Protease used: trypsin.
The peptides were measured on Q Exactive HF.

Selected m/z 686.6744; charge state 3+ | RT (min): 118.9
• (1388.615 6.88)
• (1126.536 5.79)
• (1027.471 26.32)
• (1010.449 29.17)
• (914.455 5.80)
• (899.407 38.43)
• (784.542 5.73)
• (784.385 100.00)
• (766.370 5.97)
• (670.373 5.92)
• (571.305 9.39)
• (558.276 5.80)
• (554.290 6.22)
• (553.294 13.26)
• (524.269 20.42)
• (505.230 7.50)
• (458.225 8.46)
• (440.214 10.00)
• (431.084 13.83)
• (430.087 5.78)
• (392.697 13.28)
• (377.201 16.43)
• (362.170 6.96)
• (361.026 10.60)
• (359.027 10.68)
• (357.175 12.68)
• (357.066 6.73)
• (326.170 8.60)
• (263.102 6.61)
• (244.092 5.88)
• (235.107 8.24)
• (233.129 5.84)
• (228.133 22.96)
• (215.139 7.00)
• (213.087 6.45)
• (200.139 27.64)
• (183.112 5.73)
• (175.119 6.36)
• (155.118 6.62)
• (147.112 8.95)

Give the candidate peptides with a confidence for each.
NLETLVDFVQDPYFTEK
How sure: 0.99

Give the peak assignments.
y1 at 147.112; a2 at 200.139; int(DP) at 213.087; int(TL) at 215.139; b2 at 228.133; int(DF-28) at 235.107; int(QD) at 244.092; int(DF) at 263.102; b3 at 357.175; int(VDF) at 362.170; y3 at 377.201; y6^2+ at 392.697; b4-18 at 440.214; b4 at 458.225; y8-18^2+ at 505.230; y4 at 524.269; b5-18 at 553.294; b5 at 571.305; b6 at 670.373; y6-18 at 766.370; y6 at 784.385; y7 at 899.407; b8-18 at 914.455; y8-17 at 1010.449; y8 at 1027.471; y9 at 1126.536